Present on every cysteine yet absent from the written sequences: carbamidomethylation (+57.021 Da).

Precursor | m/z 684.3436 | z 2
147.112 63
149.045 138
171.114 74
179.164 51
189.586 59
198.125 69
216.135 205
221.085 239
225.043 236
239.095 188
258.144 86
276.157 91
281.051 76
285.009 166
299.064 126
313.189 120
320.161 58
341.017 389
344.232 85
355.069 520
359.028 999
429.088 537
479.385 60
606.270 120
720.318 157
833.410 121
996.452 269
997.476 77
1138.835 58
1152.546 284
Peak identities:
m/z 147.112: y1 +K
m/z 276.157: y2 +E
m/z 606.270: y5 +TND
m/z 720.318: y6 +N
m/z 833.410: y7 +I
m/z 996.452: y8 +Y
m/z 1152.546: y10 +GV
m/z 216.135: b2 +SK
m/z 258.144: y2-H2O
m/z 198.125: b2-H2O
m/z 320.161: int(GVY)
Matches:
  SKGVYINTNDEK - firm
Chemical formula: C58H94N16O22
Intensity explained: 27%
Cleavages seen: 7 of 11
Measured neutral mass: 1366.673 Da

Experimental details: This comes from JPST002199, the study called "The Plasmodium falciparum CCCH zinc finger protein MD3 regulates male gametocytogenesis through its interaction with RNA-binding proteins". Experimental condition: organism: Plasmodium falciparum. Cleavage enzyme: trypsin. Which fragmentation method? HCD.